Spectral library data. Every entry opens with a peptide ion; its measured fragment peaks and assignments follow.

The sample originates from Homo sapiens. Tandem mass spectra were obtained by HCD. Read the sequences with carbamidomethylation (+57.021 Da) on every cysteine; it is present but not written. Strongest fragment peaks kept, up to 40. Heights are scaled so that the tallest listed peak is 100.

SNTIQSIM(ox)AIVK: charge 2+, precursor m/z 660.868
129.103 (6) y_1-H2O
147.114 (13) y_1
185.057 (7) b_2-NH3
187.145 (16) internal TI-CO
202.083 (53) b_2
215.141 (10) internal TI
216.099 (7) internal NT
246.182 (14) y_2
257.126 (8)
275.136 (10) a_3
284.011 (13)
285.121 (59) b_3-H2O
303.132 (75) b_3
313.026 (10)
315.042 (25)
353.184 (8)
370.211 (9)
371.193 (12)
398.206 (23) b_4-H2O
416.215 (9) b_4
430.305 (7) y_4
444.256 (11) y_8-H2O^2
471.990 (11)
496.995 (10)
539.008 (10)
577.343 (15) y_5
643.326 (6)
651.859 (8) p-H2O^2
690.427 (9) y_6
713.461 (16) y_7-CH4SO
777.458 (62) y_7
824.494 (11)
841.521 (24) y_8-CH4SO
887.504 (7) y_8-H2O
888.494 (30) y_8-NH3
892.461 (7)
905.517 (100) y_8
954.606 (7) y_9-CH4SO
1018.598 (24) y_9
1119.655 (15) y_10
Conf.: confident, 99%

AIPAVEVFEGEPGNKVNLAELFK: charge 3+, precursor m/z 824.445
120.081 (16) immonium F
129.103 (16) y_1-H2O
141.102 (44) internal PA-CO
147.113 (12) y_1
157.134 (61) a_2
169.098 (100) internal PA
185.129 (16) b_2
229.119 (16) internal VE
268.166 (48) internal PAV
277.119 (11) internal FE
294.182 (26) y_2
328.187 (9) internal VEV
369.214 (9)
379.198 (8)
397.210 (73) internal PAVE
407.266 (18) y_3
463.183 (8) internal FEGE
468.285 (9)
496.278 (36) internal PAVEV
536.309 (10) y_4
607.346 (10) y_5
643.348 (12) internal PAVEVF
665.382 (72) y_12^2
758.413 (23) y_14^2
763.073 (51) y_21^3
772.388 (11)
834.474 (21) y_7
896.470 (56) y_16^2
923.497 (12)
933.543 (18) y_8
946.003 (35) y_17^2
958.454 (21)
1002.019 (9) y_18-NH3^2
1010.526 (42) y_18^2
1036.582 (9)
1060.061 (41) y_19^2
1095.579 (19) y_20^2
1144.106 (26) y_21^2
1329.756 (45) y_12
1515.818 (8) y_14
Conf.: confident, 99%

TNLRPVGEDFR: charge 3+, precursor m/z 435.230
120.081 (4) immonium F
129.066 (9)
136.076 (12)
143.118 (5)
158.093 (6) y_1-NH3
169.134 (6)
171.077 (5)
175.119 (25) y_1
200.139 (5)
216.098 (8) b_2
249.160 (4)
253.166 (12)
270.193 (6) internal LR
305.162 (10) y_2-NH3
322.188 (100) y_2
367.209 (5)
384.236 (5) internal NLR
437.215 (12) y_3
450.247 (4)
468.256 (7) b_4-NH3
475.270 (3)
485.284 (4) b_4
488.255 (6) y_8^2
498.221 (4) internal PVGED
544.796 (19) y_9^2
566.258 (4) y_4
567.253 (3)
590.299 (7)
591.301 (9)
593.305 (10) y_10-NH3^2
601.818 (17) y_10^2
623.279 (17) y_5
654.321 (4)
721.402 (4) b_7-NH3
722.349 (5) y_6
755.315 (4)
767.406 (15)
819.401 (22) y_7
864.424 (7)
881.449 (18)
Conf.: confident, 99%